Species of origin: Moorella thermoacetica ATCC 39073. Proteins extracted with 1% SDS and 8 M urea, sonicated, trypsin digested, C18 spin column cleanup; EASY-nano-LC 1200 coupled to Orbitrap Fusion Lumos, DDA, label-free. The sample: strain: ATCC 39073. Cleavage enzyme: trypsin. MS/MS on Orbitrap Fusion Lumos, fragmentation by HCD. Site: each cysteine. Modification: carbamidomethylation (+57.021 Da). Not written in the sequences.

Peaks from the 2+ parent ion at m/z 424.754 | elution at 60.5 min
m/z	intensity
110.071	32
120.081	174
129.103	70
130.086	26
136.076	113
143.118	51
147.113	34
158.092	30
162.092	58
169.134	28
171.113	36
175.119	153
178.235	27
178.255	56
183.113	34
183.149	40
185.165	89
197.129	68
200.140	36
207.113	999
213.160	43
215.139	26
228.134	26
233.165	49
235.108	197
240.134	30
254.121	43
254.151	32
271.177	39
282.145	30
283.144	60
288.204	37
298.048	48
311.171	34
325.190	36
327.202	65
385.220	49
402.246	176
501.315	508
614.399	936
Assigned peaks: 120.08 imm. F, 158.09 y1-NH3, 175.12 y1, 185.17 internal-LV-CO, 200.14 internal-NL-CO, 207.11 a2, 213.16 internal-LV, 228.13 internal-NL, 235.11 b2, 271.18 y2-NH3, 288.20 y2, 327.20 internal-LVN, 385.22 y3-NH3, 402.25 y3, 501.32 y4, 614.40 y5
ID: SFLVNLR [0.99]
PTMs: none | Share of listed intensity explained: 77% | Bond coverage: 5 of 6 | Precursor neutral mass: 847.493 Da | Order not shown by the fragments: S1-F2